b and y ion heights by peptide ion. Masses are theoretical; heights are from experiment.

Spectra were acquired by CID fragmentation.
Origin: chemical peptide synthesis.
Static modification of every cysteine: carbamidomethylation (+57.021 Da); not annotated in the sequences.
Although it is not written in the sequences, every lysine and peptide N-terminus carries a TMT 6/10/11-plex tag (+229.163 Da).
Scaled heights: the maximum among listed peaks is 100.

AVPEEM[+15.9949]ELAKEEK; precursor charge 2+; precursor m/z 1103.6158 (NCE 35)
376.276  19.0 "y1"; 400.276  79.3 "b2"; 505.318  17.5 "y2"; 588.374  4.8 "y6++"; 626.371  19.0 "b4"
634.361  17.5 "y3"; 652.895  1.6 "y7++"; 726.413  4.8 "y8++"; 755.414  34.9 "b5"; 786.939  6.3 "b10++"
790.934  6.3 "y9++"; 851.460  6.3 "b11++"; 902.449  6.3 "b6"; 903.982  79.3 "y11++"; 915.982  9.5 "b12++"
953.516  22.2 "y12++"; 991.619  38.1 "y4"; 1031.492  12.7 "b7"; 1062.656  100.0 "y5"; 1144.576  9.5 "b8"
1175.740  34.9 "y6"; 1215.613  9.5 "b9"; 1304.783  14.3 "y7"; 1451.818  11.1 "y8"; 1572.871  7.9 "b10"
1580.861  6.3 "y9"; 1701.913  9.5 "b11"; 1709.903  1.6 "y10"; 1806.956  68.3 "y11"; 1830.956  9.5 "b12"
1906.024  6.3 "y12"

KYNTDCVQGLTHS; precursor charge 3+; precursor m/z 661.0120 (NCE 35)
243.109  7.1 "y2"; 294.218  4.8 "b1++"; 344.156  7.1 "y3"; 432.771  2.4 "b3++"; 508.727  4.8 "y9++"
514.262  4.8 "y5"; 540.808  57.1 "b5++"; 587.428  9.5 "b1"; 616.272  19.0 "y11++"; 620.823  31.0 "b6++"
642.321  4.8 "y6"; 670.358  21.4 "b7++"; 734.387  52.4 "b8++"; 762.898  85.7 "b9++"; 819.440  95.2 "b10++"
869.964  100.0 "b11++"; 901.420  9.5 "y8"; 1080.609  2.4 "b5"

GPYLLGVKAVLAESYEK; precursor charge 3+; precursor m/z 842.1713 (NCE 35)
287.192  6.0 "b1"; 376.276  42.0 "y1"; 378.210  3.0 "y4++"; 384.244  2.0 "b2"; 442.732  3.0 "y5++"
478.250  2.0 "y6++"; 505.318  17.0 "y2"; 534.792  3.0 "y7++"; 547.308  12.0 "b3"; 584.327  3.0 "y8++"
619.845  3.0 "y9++"; 643.915  44.0 "b8++"; 660.392  25.0 "b4"; 668.382  25.0 "y3"; 679.434  63.0 "b9++"
728.968  90.0 "b10++"; 755.414  55.0 "y4"; 773.476  28.0 "b5"; 785.510  74.0 "b11++"; 798.474  54.0 "y10++"
821.029  100.0 "b12++"; 830.497  18.0 "b6"; 848.008  3.0 "y11++"; 876.519  39.0 "y12++"; 884.456  32.0 "y5"
885.550  57.0 "b13++"; 929.066  22.0 "b14++"; 929.566  30.0 "b7"; 933.061  18.0 "y13++"; 955.493  64.0 "y6"
989.603  14.0 "y14++"; 1010.598  7.0 "b15++"; 1068.578  57.0 "y7"; 1071.135  6.0 "y15++"; 1075.119  26.0 "b16++"
1119.661  38.0 "y16++"; 1167.646  19.0 "y8"; 1238.683  20.0 "y9"; 1286.824  3.0 "b8"; 1357.861  2.0 "b9"
1456.929  3.0 "b10"; 1595.941  5.0 "y10"; 1752.031  3.0 "y12"

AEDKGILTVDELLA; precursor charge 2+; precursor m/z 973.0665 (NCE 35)
430.250  2.0 "b2"; 545.277  11.0 "b3"; 593.366  5.0 "b7++"; 643.890  5.0 "b8++"; 693.424  7.0 "b9++"
750.937  58.0 "b10++"; 815.459  66.0 "b11++"; 872.001  100.0 "b12++"; 902.535  2.0 "b4"; 928.543  68.0 "b13++"
1072.640  4.0 "b6"; 1185.724  3.0 "b7"; 1286.772  1.0 "b8"; 1385.840  1.0 "b9"; 1400.856  6.0 "y11"

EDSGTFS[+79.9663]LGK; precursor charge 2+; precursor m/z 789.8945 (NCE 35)
359.213  39.0 "b1"; 376.276  39.0 "y1"; 430.728  4.0 "y5++"; 433.297  30.0 "y2"; 474.240  100.0 "b2"
481.251  4.0 "y6++"; 509.762  3.0 "y7++"; 546.381  67.0 "y3"; 561.272  13.0 "b3"; 610.792  3.0 "y9++"
618.293  18.0 "b4"; 713.380  25.0 "y4"; 719.341  33.0 "b5"; 860.448  4.0 "y5"; 866.409  20.0 "b6"
961.496  5.0 "y6"; 1018.517  8.0 "y7"; 1033.408  3.0 "b7"; 1105.549  57.0 "y8"; 1203.513  16.0 "b9"
1220.576  8.0 "y9"

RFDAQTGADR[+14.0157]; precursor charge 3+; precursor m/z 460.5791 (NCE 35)
189.135  18.0 "y1"; 193.639  2.0 "b1++"; 267.173  2.0 "b2++"; 304.162  1.0 "y2"; 324.687  100.0 "b3++"
360.206  4.0 "b4++"; 375.199  2.0 "y3"; 386.271  1.0 "b1"; 424.235  10.0 "b5++"; 432.220  12.0 "y4"
474.759  2.0 "b6++"; 503.269  5.0 "b7++"; 533.268  13.0 "y5"; 538.788  6.0 "b8++"; 596.301  52.0 "b9++"
648.367  2.0 "b3"; 661.326  2.0 "y6"; 719.404  1.0 "b4"; 732.363  28.0 "y7"; 847.390  1.0 "y8"

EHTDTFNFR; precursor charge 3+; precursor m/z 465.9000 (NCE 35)
175.119  4.3 "y1"; 248.639  26.6 "b2++"; 292.153  3.2 "y4++"; 299.163  39.4 "b3++"; 322.187  9.6 "y2"
342.677  2.1 "y5++"; 356.677  100.0 "b4++"; 359.213  14.9 "b1"; 407.201  20.2 "b5++"; 436.230  38.3 "y3"
480.735  2.1 "b6++"; 496.272  61.7 "b2"; 519.244  3.2 "y8++"; 537.756  8.5 "b7++"; 583.299  51.1 "y4"
597.319  4.3 "b3"; 611.291  7.4 "b8++"; 684.346  85.1 "y5"; 712.346  3.2 "b4"; 799.373  27.7 "y6"
813.394  1.1 "b5"; 900.421  5.3 "y7"

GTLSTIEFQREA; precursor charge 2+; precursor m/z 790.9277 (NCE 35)
287.192  4.0 "b1"; 375.199  2.0 "y3"; 388.239  12.1 "b2"; 497.254  2.0 "y8++"; 501.323  14.1 "b3"
503.257  4.0 "y4"; 588.355  14.1 "b4"; 597.312  2.0 "y10++"; 647.836  5.1 "y11++"; 650.326  50.5 "y5"
681.883  45.5 "b10++"; 689.403  25.2 "b5"; 746.404  100.0 "b11++"; 779.368  9.1 "y6"; 802.487  18.2 "b6"
892.452  10.1 "y7"; 931.530  69.7 "b7"; 993.500  12.1 "y8"; 1078.598  19.2 "b8"; 1080.532  22.2 "y9"
1193.616  10.1 "y10"; 1206.657  11.1 "b9"; 1294.664  6.1 "y11"; 1362.758  1.0 "b10"